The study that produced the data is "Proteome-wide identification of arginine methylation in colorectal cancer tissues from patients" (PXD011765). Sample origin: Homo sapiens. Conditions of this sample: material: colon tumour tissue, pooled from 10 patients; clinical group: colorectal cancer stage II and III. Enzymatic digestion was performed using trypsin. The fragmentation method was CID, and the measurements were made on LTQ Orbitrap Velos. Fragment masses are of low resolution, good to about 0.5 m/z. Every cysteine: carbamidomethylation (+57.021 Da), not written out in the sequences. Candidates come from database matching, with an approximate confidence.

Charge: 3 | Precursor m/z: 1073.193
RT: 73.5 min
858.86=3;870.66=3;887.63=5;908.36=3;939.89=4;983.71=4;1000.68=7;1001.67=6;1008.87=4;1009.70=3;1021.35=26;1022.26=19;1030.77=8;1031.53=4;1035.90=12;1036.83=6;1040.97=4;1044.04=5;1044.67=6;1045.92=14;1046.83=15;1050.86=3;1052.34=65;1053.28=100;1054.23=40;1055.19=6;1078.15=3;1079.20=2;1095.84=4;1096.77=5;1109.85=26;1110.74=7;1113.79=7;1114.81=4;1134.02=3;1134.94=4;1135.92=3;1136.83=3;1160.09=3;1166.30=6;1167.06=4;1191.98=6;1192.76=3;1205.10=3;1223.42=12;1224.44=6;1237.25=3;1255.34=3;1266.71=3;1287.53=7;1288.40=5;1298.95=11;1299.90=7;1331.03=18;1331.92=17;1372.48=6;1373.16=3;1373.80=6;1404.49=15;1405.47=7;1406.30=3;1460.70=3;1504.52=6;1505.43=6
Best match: LPSLFSQNIIPEYGM[Oxidation]FQGM[Oxidation]R[Methyl]GGGAFPGGSR 0.90
Elemental formula: C143H217N39O42S2
Theoretical neutral mass: 3216.5485 Da
Matched intensity: 31%
Bonds covered: 6 of 29
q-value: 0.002
From protein: A-kinase anchor protein 8-like (AKAP8L, Q9ULX6)
Position in protein: 218-247
Protein's organism: Homo sapiens
Precursor neutral mass: 3216.557 Da
Residues the ladder does not order: P2-L4, S6-Q7, N8-I9, P11-R30
Fragment annotation: y20++ (1053.28), y21++ (1109.85), y23++ (1223.42), y25++ (1331.03), y26++ (1404.49), y29+++ (1035.90), b9+ (1000.68)